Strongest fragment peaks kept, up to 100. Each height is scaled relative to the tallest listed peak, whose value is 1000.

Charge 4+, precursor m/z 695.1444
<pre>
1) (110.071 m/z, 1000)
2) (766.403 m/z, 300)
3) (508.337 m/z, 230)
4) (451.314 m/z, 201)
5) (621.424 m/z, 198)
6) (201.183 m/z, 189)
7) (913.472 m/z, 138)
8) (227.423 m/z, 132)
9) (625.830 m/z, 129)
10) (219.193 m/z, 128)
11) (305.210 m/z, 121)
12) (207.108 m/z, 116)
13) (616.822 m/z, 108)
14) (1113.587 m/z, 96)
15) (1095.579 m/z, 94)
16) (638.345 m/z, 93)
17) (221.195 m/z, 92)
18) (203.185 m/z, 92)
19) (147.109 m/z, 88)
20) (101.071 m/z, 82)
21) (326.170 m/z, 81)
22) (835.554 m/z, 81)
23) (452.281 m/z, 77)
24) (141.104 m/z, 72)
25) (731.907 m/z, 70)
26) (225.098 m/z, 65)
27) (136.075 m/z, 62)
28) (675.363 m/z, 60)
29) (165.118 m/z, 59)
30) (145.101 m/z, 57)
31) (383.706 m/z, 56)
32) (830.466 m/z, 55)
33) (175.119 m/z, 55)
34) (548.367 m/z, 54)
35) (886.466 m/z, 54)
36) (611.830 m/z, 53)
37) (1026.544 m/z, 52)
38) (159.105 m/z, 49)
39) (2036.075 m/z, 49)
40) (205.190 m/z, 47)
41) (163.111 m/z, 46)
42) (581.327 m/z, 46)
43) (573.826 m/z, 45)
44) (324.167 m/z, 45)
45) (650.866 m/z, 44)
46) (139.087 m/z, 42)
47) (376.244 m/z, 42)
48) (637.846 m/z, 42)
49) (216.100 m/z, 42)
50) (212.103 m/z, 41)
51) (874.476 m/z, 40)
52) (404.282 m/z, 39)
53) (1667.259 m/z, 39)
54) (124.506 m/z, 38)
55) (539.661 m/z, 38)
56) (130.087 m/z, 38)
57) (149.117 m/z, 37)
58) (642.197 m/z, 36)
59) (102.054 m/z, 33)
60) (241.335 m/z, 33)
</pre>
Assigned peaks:
m/z 451.314: y1
m/z 508.337: y2
m/z 621.424: y3
m/z 835.554: y5
m/z 452.281: b1
m/z 581.327: b2
m/z 766.403: b4
m/z 913.472: b5
m/z 1026.544: b6
m/z 1113.587: b7
m/z 625.830: b8^2+
m/z 675.363: b9^2+
m/z 731.907: b10^2+
m/z 1095.579: b7-18
m/z 616.822: b8-18^2+
m/z 216.100: int SQ
m/z 225.098: int SH
m/z 324.167: int SHV
m/z 101.071: immonium Q
m/z 102.054: immonium E
m/z 110.071: immonium H
m/z 305.210: whole tag
Suggested sequence: [iTRAQ8plex]-FENAFLSHVISQHQTLLGK[iTRAQ8plex]
Confidence in the match: 99%
Mods: an iTRAQ 8-plex tag on the N-terminus and an iTRAQ 8-plex tag on K19
Molecular formula: C113[13C]14H201N33[15N]2O34
Error: -0.0 ppm
Backbone bonds with an ion: 13 of 18
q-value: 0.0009
Protein: ATP synthase subunit alpha (ATP5F1A, A0A452EN82)
Protein's organism: Capra hircus
Measured neutral mass: 2776.548 Da
Order not shown by the fragments: N3-A4, S11-Q14, T15-L16

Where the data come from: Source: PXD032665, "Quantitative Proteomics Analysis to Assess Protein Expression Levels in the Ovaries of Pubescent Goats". organism=Capra hircus. The sample: strain: Anhui white goat; material: ovary; itraq mix: prepubertal and pubertal ovaries. The peptides come from proteins digested with trypsin. Mass spectrometer: Q Exactive HF.